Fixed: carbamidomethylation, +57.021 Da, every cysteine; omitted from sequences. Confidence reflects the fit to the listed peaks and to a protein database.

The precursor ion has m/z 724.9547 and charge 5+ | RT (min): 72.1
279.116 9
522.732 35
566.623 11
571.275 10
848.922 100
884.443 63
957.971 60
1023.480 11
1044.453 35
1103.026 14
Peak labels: y_15++ at 848.922, y_16++ at 884.443, y_17++ at 957.971, y_18++ at 1023.480, b_9 at 1044.453, b_9++ at 522.732, internal MF at 279.116
Top candidate: QHQYPDGFALFLGTMFAPIQDRDTPGQGFTHK
Match probability: 60%
Close rivals: none in contention

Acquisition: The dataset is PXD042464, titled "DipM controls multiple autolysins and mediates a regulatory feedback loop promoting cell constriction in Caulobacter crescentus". Source organism: Caulobacter vibrioides. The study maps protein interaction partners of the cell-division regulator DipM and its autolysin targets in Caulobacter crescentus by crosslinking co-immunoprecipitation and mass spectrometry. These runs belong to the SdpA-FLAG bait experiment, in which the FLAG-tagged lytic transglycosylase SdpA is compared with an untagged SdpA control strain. Digested with trypsin. These are HCD spectra acquired on Q Exactive Plus.